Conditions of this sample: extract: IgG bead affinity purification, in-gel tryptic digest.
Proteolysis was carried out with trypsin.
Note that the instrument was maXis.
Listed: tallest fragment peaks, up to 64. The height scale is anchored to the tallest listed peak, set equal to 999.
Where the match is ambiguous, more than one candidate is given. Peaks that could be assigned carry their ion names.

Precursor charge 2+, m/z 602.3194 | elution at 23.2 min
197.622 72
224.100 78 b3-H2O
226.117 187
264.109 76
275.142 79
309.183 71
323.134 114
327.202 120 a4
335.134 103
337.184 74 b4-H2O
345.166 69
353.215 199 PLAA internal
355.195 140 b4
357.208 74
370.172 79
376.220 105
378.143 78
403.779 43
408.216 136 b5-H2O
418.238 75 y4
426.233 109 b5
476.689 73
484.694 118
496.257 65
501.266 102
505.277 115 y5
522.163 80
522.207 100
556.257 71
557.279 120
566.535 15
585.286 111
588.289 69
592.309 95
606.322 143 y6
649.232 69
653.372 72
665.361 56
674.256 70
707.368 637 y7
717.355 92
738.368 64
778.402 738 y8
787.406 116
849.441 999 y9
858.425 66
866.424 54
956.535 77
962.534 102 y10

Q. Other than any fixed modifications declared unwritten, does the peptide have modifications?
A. No, nothing to report.

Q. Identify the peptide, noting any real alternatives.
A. SGPLAATTSAATR
Chance of being right: 0.99

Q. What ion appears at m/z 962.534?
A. m/z 962.534 is assigned as y10, that is, the last 10 residues (LAATTSAATR), charge 1+.